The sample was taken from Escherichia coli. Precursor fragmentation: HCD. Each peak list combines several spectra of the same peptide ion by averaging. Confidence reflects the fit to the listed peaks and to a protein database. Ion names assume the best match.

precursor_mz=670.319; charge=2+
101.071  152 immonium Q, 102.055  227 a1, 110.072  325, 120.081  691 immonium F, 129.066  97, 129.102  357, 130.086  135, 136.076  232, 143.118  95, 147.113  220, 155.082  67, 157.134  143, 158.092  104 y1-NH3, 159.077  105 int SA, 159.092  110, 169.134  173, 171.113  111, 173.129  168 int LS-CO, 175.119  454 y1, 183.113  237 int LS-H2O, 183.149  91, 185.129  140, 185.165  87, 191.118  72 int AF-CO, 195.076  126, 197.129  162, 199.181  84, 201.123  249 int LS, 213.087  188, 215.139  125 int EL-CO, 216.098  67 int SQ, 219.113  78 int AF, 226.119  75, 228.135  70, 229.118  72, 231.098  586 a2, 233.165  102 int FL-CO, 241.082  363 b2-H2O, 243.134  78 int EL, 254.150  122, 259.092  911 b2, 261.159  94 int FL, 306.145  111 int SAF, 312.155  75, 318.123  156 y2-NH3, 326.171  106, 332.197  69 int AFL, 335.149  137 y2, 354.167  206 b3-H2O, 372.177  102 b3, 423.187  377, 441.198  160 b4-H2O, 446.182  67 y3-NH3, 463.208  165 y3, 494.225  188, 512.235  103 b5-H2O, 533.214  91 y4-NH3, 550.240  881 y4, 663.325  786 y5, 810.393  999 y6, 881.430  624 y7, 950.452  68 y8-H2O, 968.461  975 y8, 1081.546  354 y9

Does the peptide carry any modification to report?
Yes. What should be reported: carbamidomethylation on C10.

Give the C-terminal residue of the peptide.
Arginine (R).

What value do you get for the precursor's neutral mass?
Computed: 1338.623 Da. Method: (m/z − 1.00728) × 2.

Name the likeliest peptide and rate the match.
EELSAFLSQC[+57.0215]R (confident, 99%)